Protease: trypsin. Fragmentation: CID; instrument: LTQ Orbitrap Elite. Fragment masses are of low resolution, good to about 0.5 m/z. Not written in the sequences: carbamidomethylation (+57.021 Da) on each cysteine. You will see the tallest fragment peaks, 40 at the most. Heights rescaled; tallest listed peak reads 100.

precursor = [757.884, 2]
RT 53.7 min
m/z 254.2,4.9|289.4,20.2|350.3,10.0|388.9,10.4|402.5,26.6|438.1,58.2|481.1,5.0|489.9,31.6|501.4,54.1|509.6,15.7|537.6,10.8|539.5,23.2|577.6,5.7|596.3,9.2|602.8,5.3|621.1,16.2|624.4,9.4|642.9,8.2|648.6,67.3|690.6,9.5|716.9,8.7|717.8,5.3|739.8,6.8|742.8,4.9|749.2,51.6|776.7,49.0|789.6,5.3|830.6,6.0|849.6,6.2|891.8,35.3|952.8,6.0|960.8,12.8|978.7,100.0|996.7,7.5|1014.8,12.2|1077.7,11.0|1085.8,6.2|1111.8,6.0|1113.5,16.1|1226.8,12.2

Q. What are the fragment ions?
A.
- 289.4: y3 +GGR
- 402.5: y4 +I
- 501.4: y5 +V
- 648.6: y6 +F
- 776.7: y7 +K
- 388.9: y7(2+)
- 891.8: y8 +D
- 978.7: y9 +S
- 489.9: y9(2+)
- 1077.7: y10 +V
- 539.5: y10(2+)
- 621.1: y11(2+) +Y
- 438.1: b3 +(pyro)-QYY
- 537.6: b4 +V
- 624.4: b5 +S
- 1014.8: b8 +DKF
- 1113.5: b9 +V
- 1226.8: b10 +I
- 960.8: y9-H2O
- 481.1: y9-H2O(2+)
- 849.6: b7-H2O
- 996.7: b8-H2O
- 509.6: a4
- 596.3: a5
- 1085.8: a9
- 749.2: parent-H2O(2+)

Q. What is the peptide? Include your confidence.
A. (pyro)-QYYVSDKFVIGGR (confidence 99%)

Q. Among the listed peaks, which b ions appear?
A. b3, b4, b5, b8, b9 and b10.

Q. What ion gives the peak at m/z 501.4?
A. The peak at m/z 501.4 is assigned to y5, which represents the last 5 residues (VIGGR), charge 1+.